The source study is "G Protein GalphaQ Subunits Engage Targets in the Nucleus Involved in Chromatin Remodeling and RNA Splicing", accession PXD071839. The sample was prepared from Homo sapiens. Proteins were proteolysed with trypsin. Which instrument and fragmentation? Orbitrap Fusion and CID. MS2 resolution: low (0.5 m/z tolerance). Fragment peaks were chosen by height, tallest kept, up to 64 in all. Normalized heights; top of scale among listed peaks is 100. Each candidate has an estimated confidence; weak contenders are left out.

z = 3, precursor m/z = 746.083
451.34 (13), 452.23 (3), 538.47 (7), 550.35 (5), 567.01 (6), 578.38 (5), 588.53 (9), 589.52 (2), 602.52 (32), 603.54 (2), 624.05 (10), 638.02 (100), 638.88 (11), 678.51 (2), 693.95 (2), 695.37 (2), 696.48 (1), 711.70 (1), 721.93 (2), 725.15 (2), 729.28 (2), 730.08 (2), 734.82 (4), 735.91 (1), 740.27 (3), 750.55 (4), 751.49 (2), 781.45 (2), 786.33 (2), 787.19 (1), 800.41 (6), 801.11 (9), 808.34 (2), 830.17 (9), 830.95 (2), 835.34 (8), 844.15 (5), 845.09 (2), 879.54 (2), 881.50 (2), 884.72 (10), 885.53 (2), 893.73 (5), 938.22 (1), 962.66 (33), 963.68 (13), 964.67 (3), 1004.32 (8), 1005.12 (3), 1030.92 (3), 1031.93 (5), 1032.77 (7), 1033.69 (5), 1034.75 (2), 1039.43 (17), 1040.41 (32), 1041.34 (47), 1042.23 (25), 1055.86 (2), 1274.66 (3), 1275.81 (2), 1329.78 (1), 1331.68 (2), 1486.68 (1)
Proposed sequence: (tmtpro)-GSEVGFH(cam)GAAPDISVK(tmtpro) [0.90]
Modifications: a TMTpro tag on the N-terminus, carbamidomethylation on H7 and a TMTpro tag on K16
Molecular formula: C87[13C]14H160N22[15N]4O30
Monoisotopic mass: 2235.2145 Da
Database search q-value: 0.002
Protein: Neuroblast differentiation-associated protein AHNAK (AHNAK, Q09666)
Position in protein: 5529-5544
Protein's organism: Homo sapiens
Marked peaks: [(451.34, "y1"), (452.23, "y1+i"), (538.47, "b7^2"), (567.01, "b8^2"), (578.38, "b3"), (602.52, "b9^2"), (638.02, "b10^2"), (740.27, "prec-18^3"), (750.55, "y4"), (751.49, "y4+i"), (800.41, "b13^2"), (830.17, "y13^2"), (835.34, "b14-18^2 or b14-17^2"), (844.15, "b14^2"), (881.50, "b6"), (884.72, "b15-18^2"), (893.73, "b15^2"), (962.66, "y6"), (963.68, "y6+i"), (1274.66, "b10"), (1275.81, "b10+i")]